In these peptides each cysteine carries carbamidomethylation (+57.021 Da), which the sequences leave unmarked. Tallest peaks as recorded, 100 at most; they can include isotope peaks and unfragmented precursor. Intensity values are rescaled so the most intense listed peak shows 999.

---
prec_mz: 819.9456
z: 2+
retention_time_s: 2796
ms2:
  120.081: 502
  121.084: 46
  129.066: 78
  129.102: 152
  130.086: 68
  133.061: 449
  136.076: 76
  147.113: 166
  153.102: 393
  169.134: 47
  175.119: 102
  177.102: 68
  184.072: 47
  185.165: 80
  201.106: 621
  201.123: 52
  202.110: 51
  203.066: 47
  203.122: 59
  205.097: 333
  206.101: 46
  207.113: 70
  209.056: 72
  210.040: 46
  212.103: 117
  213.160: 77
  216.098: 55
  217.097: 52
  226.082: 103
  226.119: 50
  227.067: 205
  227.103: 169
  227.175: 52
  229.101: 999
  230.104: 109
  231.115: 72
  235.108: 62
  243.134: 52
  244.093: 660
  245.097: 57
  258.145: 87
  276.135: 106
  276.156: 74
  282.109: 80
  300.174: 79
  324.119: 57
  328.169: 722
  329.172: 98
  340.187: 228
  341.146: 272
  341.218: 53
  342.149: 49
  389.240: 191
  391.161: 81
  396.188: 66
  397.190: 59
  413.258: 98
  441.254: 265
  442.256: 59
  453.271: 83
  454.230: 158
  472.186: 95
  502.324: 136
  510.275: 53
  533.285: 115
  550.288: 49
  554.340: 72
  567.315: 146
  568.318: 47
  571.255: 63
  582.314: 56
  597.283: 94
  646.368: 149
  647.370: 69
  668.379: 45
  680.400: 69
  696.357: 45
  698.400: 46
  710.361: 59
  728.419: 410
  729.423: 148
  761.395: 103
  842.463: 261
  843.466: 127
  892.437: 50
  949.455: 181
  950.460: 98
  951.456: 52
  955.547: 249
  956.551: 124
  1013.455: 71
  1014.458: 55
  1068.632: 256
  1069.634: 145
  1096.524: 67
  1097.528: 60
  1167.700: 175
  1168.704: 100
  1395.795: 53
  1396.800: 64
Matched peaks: y1 = 147.11, y2 = 276.16, y3 = 389.24, y4 = 502.32, y6 = 728.42, y7 = 842.46, y8 = 955.55, y9 = 1068.63, y10 = 1167.70, y12 = 1395.80, y12²⁺ = 698.40, b2 = 244.09, b3 = 341.15, b4 = 472.19, b5 = 571.26, y1-H2O = 129.10, y1-NH3 = 130.09, y2-H2O = 258.15, b2-H2O = 226.08, b2-NH3 = 227.07, b3-NH3 = 324.12, a2 = 216.10, int PMV = 328.17, int PEI = 340.19, int LIN = 341.22, int PMVL = 441.25, int PEIL = 453.27, int INPE = 454.23, int PMVLI = 554.34, int PEILE = 582.31, int PMVLIN = 668.38, b2 iso1 = 245.10, int PMV iso1 = 329.17, b3 iso1 = 342.15, int PMVL iso1 = 442.26, y6 iso1 = 729.42, y7 iso1 = 843.47, y8 iso1 = 956.55, y9 iso1 = 1069.63, y10 iso1 = 1168.70, y12 iso1 = 1396.80
Proposed peptide: DQPMVLINPEILEK - 0.99
Mods: none
Molecular formula: C73H123N17O23S
Precursor error: +4.1 ppm
Matched intensity: 47%
Backbone bonds with an ion: 11 of 13
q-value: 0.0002
Protein: Peptide deformylase (def, A0A289G8K5)
Residues: 93-106
Taxon: Vibrio anguillarum
Apparently also in the isolation window: FGADSFGMDLGAFM[Oxidation]R (2+, m/z 819.36): y1 = 175.12, b2 = 205.10, b3 = 276.14, b4 = 391.16, y5 = 597.28, y9 = 1013.46

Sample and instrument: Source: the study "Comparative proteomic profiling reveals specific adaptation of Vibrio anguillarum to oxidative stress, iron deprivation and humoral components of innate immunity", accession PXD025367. Species: Vibrio anguillarum. The protease here was trypsin. MS instrument: Q Exactive | fragmentation: HCD.